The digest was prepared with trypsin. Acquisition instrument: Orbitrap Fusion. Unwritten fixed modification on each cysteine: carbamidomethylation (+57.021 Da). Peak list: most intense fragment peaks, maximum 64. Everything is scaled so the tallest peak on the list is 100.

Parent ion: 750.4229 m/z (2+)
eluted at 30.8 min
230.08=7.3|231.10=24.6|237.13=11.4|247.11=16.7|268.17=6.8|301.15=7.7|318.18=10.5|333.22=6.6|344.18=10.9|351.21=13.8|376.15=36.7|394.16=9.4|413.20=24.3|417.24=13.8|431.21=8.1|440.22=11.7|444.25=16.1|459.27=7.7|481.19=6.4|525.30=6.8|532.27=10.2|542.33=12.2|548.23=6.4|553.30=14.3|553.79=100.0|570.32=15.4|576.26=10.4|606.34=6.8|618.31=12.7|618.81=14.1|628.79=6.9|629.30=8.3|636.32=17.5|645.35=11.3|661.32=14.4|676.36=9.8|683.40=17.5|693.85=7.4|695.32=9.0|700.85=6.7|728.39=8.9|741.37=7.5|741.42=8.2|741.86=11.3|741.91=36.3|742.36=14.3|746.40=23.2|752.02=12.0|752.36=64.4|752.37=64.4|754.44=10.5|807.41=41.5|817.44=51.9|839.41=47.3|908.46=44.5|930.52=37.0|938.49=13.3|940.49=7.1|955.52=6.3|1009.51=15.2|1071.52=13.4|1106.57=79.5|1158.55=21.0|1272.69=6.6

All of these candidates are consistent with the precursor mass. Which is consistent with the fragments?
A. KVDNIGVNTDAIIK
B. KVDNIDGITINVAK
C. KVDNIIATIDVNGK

Answer: C, KVDNIIATIDVNGK. Matching b and y ions: 3 for A, 4 for B and 11 for C.

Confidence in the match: 99%
Peak annotations: y(3)+ at 318.18, y(4)+ at 417.24, y(5)+ at 532.27, y(6)+ at 645.35, y(7)+ at 746.40, y(8)+ at 817.44, y(9)+ at 930.52, y(12)+ at 1272.69, b(5)+ at 570.32, b(6)+ at 683.40, b(7)+ at 754.44, y(3)-NH3+ at 301.15, y(7)-H2O+ at 728.39, b(4)-NH3+ at 440.22, b(5)-NH3+ at 553.30, a(5)+ at 542.33, p-H2O++ at 741.42, p-NH3++ at 741.91